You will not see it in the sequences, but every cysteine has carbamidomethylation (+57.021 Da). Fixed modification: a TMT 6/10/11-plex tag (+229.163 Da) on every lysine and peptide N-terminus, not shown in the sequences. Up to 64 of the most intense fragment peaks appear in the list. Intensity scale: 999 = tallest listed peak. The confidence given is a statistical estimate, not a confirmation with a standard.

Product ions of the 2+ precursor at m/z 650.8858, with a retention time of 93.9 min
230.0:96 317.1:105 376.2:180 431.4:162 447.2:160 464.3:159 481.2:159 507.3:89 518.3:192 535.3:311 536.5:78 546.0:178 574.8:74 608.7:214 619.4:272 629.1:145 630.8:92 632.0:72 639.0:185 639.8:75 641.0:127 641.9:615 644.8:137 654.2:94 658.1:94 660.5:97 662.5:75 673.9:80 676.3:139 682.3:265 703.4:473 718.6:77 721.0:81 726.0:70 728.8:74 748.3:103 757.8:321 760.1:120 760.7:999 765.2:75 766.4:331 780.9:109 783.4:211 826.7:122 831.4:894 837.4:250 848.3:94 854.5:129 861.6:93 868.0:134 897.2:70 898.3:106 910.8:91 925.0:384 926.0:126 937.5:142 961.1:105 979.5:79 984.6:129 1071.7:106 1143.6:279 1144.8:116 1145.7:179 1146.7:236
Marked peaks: 376.2 y1 +K; 447.2 y2 +A; 518.3 y3 +A; 619.4 y4 +T; 766.4 y5 +F; 837.4 y6 +A; 984.6 y7 +F; 317.1 b1 +S; 464.3 b2 +F; 535.3 b3 +A; 682.3 b4 +F; 783.4 b5 +T; 854.5 b6 +A; 765.2 b5-18; 507.3 a3; 641.9 p-18(2+); 536.5 b3 M+1
Candidate: SFAFTAAK 0.99
Modifications: only the fixed ones; Elemental formula: C56[13C]8H99N11[15N]2O15; Monoisotopic mass: 1299.7593 Da; Precursor mass error: -1.7 ppm; Explained intensity: 31%; Bonds covered: 7 of 7; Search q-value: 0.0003; From protein: CBP80/20-dependent translation initiation factor (CTIF, O43310); Location: 426-433; Species: Homo sapiens; Observed mass: 1299.757 Da

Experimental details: Taxon: Homo sapiens. Digestion of the proteins employed trypsin. Instrument: Orbitrap Fusion, CID. The fragment scans are low resolution (about ±0.5 m/z).